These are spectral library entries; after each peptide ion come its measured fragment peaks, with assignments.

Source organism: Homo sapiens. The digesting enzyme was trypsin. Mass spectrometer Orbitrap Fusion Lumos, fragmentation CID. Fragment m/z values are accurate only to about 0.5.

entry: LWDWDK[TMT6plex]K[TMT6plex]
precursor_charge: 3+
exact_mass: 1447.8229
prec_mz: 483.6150
mass: [141.04, 187.09, 199.13, 227.10, 230.11, 272.09, 300.14, 301.16, 364.18, 366.12, 367.22, 376.24, 377.22, 395.01, 408.30, 415.14, 416.13, 418.27, 423.85, 424.87, 433.51, 437.20, 438.02, 440.34, 444.08, 445.94, 449.01, 465.34, 466.08, 467.08, 472.23, 473.29, 474.73, 477.63, 517.80, 523.33, 528.46, 537.29, 538.24, 573.25, 575.41, 582.44, 601.27, 611.98, 668.62, 716.19, 730.09]
intensity: [0.01, 0.02, 0.02, 0.02, 0.01, 0.05, 0.14, 0.02, 0.01, 0.01, 0.10, 0.08, 0.01, 0.01, 0.06, 0.04, 0.01, 0.01, 0.03, 0.13, 0.01, 0.02, 0.06, 0.01, 0.01, 0.04, 0.01, 0.05, 0.02, 0.02, 0.02, 0.03, 0.05, 0.04, 0.18, 0.02, 0.02, 0.04, 0.04, 0.01, 1.00, 0.01, 0.02, 0.26, 0.06, 0.02, 0.01]
ann: [null, null, null, null, null, "a2", "b2", null, null, null, "y2++", "y1", "y1 iso1", null, null, "b3", "b3 iso1", null, null, "y3++", null, null, null, null, null, null, null, null, null, null, null, null, null, null, "y4++", null, null, "b6++", null, null, "y5++", null, null, null, "y6++", null, null]
Confidence: 99%

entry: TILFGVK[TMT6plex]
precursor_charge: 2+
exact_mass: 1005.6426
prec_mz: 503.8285
mass: [187.10, 188.07, 215.08, 216.10, 233.16, 244.15, 245.10, 261.07, 262.08, 280.88, 281.92, 283.15, 327.36, 328.20, 329.14, 340.21, 344.20, 345.15, 362.18, 375.63, 376.25, 377.24, 385.21, 387.41, 389.18, 390.14, 396.85, 400.92, 408.25, 413.18, 417.18, 419.29, 429.26, 430.31, 443.08, 447.25, 448.32, 449.28, 453.03, 454.11, 457.27, 458.23, 466.21, 468.19, 469.09, 471.18, 472.54, 473.23, 474.46, 475.25, 476.24, 481.06, 482.07, 484.23, 486.10, 487.26, 488.12, 489.41, 490.42, 491.16, 494.90, 511.05, 514.25, 515.19, 518.17, 531.29, 532.34, 533.30, 544.15, 545.23, 547.16, 558.96, 560.26, 561.40, 567.44, 568.47, 585.40, 586.38, 587.27, 603.34, 604.29, 613.28, 614.28, 630.55, 631.36, 632.34, 648.23, 654.15, 671.65, 679.38, 680.37, 792.47, 793.46]
intensity: [0.21, 0.02, 0.26, 0.02, 0.04, 0.04, 0.05, 0.07, 0.01, 0.02, 0.02, 0.04, 0.01, 0.29, 0.04, 0.03, 0.01, 0.01, 0.02, 0.07, 1.00, 0.10, 0.01, 0.01, 0.02, 0.02, 0.85, 0.01, 0.02, 0.02, 0.04, 0.01, 0.01, 0.03, 0.02, 0.12, 0.04, 0.01, 0.01, 0.03, 0.03, 0.02, 0.02, 0.02, 0.02, 0.04, 0.01, 0.01, 0.03, 0.57, 0.10, 0.01, 0.04, 0.01, 0.11, 0.04, 0.02, 0.05, 0.02, 0.01, 0.13, 0.04, 0.08, 0.02, 0.01, 0.02, 0.96, 0.19, 0.03, 0.01, 0.01, 0.01, 0.01, 0.02, 0.12, 0.03, 0.01, 0.02, 0.01, 0.05, 0.03, 0.25, 0.07, 0.02, 0.48, 0.12, 0.02, 0.05, 0.01, 0.61, 0.16, 0.33, 0.10]
ann: ["a2", null, "b2", null, null, null, null, null, null, null, null, null, null, "b3", null, "y4++", null, null, null, null, "y1", "y1 iso1", null, null, null, null, "y5++", null, null, null, null, null, null, null, null, "a4", null, null, null, null, null, null, null, null, null, null, null, null, null, "b4 or y2", null, null, null, null, null, null, null, null, null, null, "parent-H2O++", null, "b5-H2O or y3-H2O", null, null, null, "y3", "y3 iso1", null, null, null, null, null, null, null, null, null, null, null, "a6", null, "b6-H2O", "b6-H2O iso1", null, "b6", "b6 iso1", null, null, null, "y4", "y4 iso1", "y5", "y5 iso1"]
Confidence: 99%

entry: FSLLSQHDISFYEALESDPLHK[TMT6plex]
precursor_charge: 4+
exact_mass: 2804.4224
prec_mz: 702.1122
mass: [362.19, 362.91, 364.15, 376.25, 419.79, 463.52, 467.76, 488.64, 490.06, 491.19, 507.43, 511.17, 513.37, 519.06, 521.35, 527.71, 528.44, 529.19, 556.82, 560.28, 564.78, 584.52, 585.41, 606.38, 610.80, 611.46, 618.10, 620.09, 621.30, 629.53, 630.38, 638.71, 643.96, 646.40, 648.57, 656.13, 661.16, 662.18, 669.39, 671.68, 675.51, 676.24, 681.24, 684.58, 685.46, 686.62, 689.01, 690.90, 693.55, 710.95, 720.18, 728.71, 738.98, 740.58, 753.71, 763.58, 766.13, 767.07, 775.50, 782.52, 783.16, 784.61, 785.37, 791.08, 792.05, 792.79, 797.25, 806.38, 811.03, 811.99, 820.15, 820.93, 821.72, 839.54, 840.49, 842.96, 846.16, 852.67, 853.71, 858.09, 862.68, 867.81, 876.58, 881.22, 883.26, 884.01, 886.25, 887.07, 927.48, 932.48, 933.41, 941.25, 975.89, 984.76, 985.69, 993.53, 1041.64, 1042.72, 1129.55, 1275.79]
intensity: [0.11, 0.09, 0.05, 0.14, 0.20, 0.56, 0.05, 0.05, 0.07, 0.07, 0.13, 0.11, 0.08, 0.29, 0.08, 0.46, 0.44, 0.08, 0.16, 0.05, 0.05, 1.00, 0.15, 0.06, 0.05, 0.07, 0.06, 0.88, 0.10, 0.15, 0.06, 0.09, 0.05, 0.05, 0.05, 0.05, 0.05, 0.05, 0.08, 0.07, 0.07, 0.05, 0.05, 0.62, 0.17, 0.09, 0.09, 0.06, 0.11, 0.06, 0.13, 0.06, 0.05, 0.06, 0.06, 0.07, 0.31, 0.16, 0.12, 0.10, 0.18, 0.27, 0.11, 0.05, 0.13, 0.05, 0.05, 0.07, 0.17, 0.08, 0.53, 0.19, 0.07, 0.13, 0.05, 0.06, 0.05, 0.06, 0.07, 0.44, 0.09, 0.08, 0.21, 0.05, 0.31, 0.15, 0.04, 0.05, 0.06, 0.08, 0.06, 0.21, 0.05, 0.17, 0.07, 0.05, 0.09, 0.06, 0.05, 0.09]
ann: ["y4++", null, null, "y1", "y5++", "y6++", null, null, null, null, null, "y11+++", "y2", null, null, "y7++", null, null, null, null, null, "y8++", null, null, null, null, null, "y9++", null, "b11-H2O++", null, "b11++", null, null, null, null, null, null, null, null, null, "b6", null, "y10++", null, null, null, null, null, null, "b12++", null, null, null, null, null, "y11++", null, "b13-H2O++", "y18+++", null, "b13++", null, null, null, null, null, null, "b14-H2O++ or b21+++", null, "b14++ or y19+++", null, null, "y12++", null, null, null, null, null, "y20+++", null, null, "b15++", null, "y13++", null, null, null, null, null, null, "b16++", null, "b17++", null, null, "b9", "b9 iso1", "y17++", "b11"]
Confidence: 99%

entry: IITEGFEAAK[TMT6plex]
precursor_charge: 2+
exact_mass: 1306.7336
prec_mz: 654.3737
mass: [199.15, 227.13, 230.19, 231.07, 288.13, 310.15, 328.19, 359.18, 375.32, 376.26, 377.15, 429.23, 439.22, 446.29, 447.29, 448.27, 457.24, 490.68, 496.26, 514.28, 518.33, 519.27, 530.19, 532.39, 538.74, 541.37, 542.24, 546.17, 547.04, 548.33, 549.79, 550.81, 560.61, 564.25, 577.23, 588.80, 589.49, 598.05, 601.78, 617.37, 619.32, 620.28, 622.44, 623.35, 625.24, 626.16, 629.29, 631.21, 633.33, 634.39, 635.30, 636.39, 643.31, 644.16, 645.49, 647.37, 648.44, 659.38, 661.30, 677.28, 688.26, 703.59, 704.83, 706.24, 730.39, 744.12, 745.04, 748.26, 749.27, 762.39, 772.38, 773.35, 790.37, 791.34, 794.47, 795.46, 801.37, 802.43, 816.21, 819.38, 825.17, 833.48, 834.33, 843.39, 844.38, 851.49, 852.51, 861.39, 862.35, 878.44, 904.46, 914.45, 915.47, 932.46, 933.51, 980.48, 981.53, 991.54, 1081.54, 1082.53]
intensity: [0.03, 0.05, 0.02, 0.04, 0.03, 0.02, 0.05, 0.02, 0.03, 0.96, 0.06, 0.04, 0.07, 0.03, 1.00, 0.11, 0.07, 0.06, 0.04, 0.07, 0.71, 0.12, 0.09, 0.08, 0.03, 0.87, 0.03, 0.03, 0.03, 0.04, 0.02, 0.03, 0.03, 0.05, 0.02, 0.03, 0.03, 0.05, 0.03, 0.05, 0.03, 0.03, 0.07, 0.02, 0.03, 0.02, 0.05, 0.02, 0.09, 0.02, 0.04, 0.11, 0.09, 0.03, 0.32, 0.29, 0.04, 0.02, 0.04, 0.04, 0.02, 0.02, 0.02, 0.02, 0.05, 0.03, 0.04, 0.05, 0.03, 0.03, 0.13, 0.04, 0.26, 0.07, 0.22, 0.05, 0.06, 0.03, 0.02, 0.06, 0.03, 0.06, 0.02, 0.19, 0.04, 0.39, 0.07, 0.41, 0.09, 0.04, 0.03, 0.19, 0.05, 0.43, 0.12, 0.13, 0.04, 0.03, 0.20, 0.06]
ann: ["a2", "b2", null, null, null, "b3-H2O", "b3", "y1-NH3", null, "y1", "y1 iso1", null, "b4-H2O", null, "y2", "y2 iso1", "b4", null, "b5-H2O", "b5", "y3", "y3 iso1", null, "y8-H2O++", null, "y8++", null, null, null, null, null, null, null, null, null, null, null, null, null, null, null, null, null, null, null, null, null, null, "a6", null, null, null, "b6-H2O", "b6-H2O iso1", "parent-H2O++", "y4", "y4 iso1", null, "b6", null, null, null, null, null, null, null, null, null, null, null, "b7-H2O", "b7-H2O iso1", "b7", "b7 iso1", "y5", "y5 iso1", null, null, null, null, null, null, null, "b8-H2O", "b8-H2O iso1", "y6", "y6 iso1", "b8", "b8 iso1", null, null, "b9-H2O", "b9-H2O iso1", "b9", "b9 iso1", "y7", "y7 iso1", null, "y8", "y8 iso1"]
Confidence: 99%